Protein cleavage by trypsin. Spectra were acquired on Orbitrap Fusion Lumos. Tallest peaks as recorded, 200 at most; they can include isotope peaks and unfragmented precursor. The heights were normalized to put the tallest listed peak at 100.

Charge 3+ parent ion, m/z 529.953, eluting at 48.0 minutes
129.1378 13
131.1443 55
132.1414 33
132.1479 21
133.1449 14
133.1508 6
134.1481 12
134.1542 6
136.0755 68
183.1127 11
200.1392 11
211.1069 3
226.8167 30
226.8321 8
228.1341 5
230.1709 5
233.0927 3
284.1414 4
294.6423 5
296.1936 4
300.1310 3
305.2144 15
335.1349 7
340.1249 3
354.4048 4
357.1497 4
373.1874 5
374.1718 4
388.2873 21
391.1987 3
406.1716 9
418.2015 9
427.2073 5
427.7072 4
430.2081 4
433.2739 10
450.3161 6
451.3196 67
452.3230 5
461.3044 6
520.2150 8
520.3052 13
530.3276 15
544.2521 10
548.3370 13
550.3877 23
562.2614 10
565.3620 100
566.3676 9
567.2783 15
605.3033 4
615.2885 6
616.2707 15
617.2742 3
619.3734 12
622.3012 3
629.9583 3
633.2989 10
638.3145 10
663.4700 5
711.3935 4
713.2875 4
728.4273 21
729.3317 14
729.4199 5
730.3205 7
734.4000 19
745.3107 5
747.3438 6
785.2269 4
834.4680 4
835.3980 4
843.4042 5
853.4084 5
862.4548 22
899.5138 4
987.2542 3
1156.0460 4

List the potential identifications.
QVYGNANLYNK[TMTpro] (confident, 99%)

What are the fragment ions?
[(129.1378, "tag reporter"), (131.1443, "tag reporter"), (132.1414, "tag reporter"), (132.1479, "tag reporter"), (133.1449, "tag reporter"), (133.1508, "tag reporter"), (134.1481, "tag reporter"), (134.1542, "tag reporter"), (136.0755, "imm Y"), (200.1392, "a2"), (211.1069, "b2-NH3"), (228.1341, "b2"), (300.1310, "int NAN"), (305.2144, "intact tag"), (335.1349, "int YGN"), (357.1497, "int GNAN"), (373.1874, "b3-H2O"), (374.1718, "b3-NH3"), (391.1987, "b3"), (406.1716, "int YGNA"), (430.2081, "b4-H2O"), (451.3196, "y1"), (452.3230, "y1 13C"), (544.2521, "b5-H2O"), (548.3370, "y2-NH3"), (562.2614, "b5"), (565.3620, "y2"), (566.3676, "y2 13C"), (605.3033, "a6"), (615.2885, "b6-H2O"), (616.2707, "b6-NH3"), (617.2742, "b6-NH3 13C"), (633.2989, "b6"), (711.3935, "y3-NH3"), (728.4273, "y3"), (729.3317, "b7-H2O"), (730.3205, "b7-NH3"), (747.3438, "b7"), (843.4042, "b8-NH3")]

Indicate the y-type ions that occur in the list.
y1, y2 and y3.

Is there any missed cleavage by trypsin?
Count: 0.

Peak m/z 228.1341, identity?
The ion b2 accounts for m/z 228.1341: the first 2 residues (QV), charge 1+.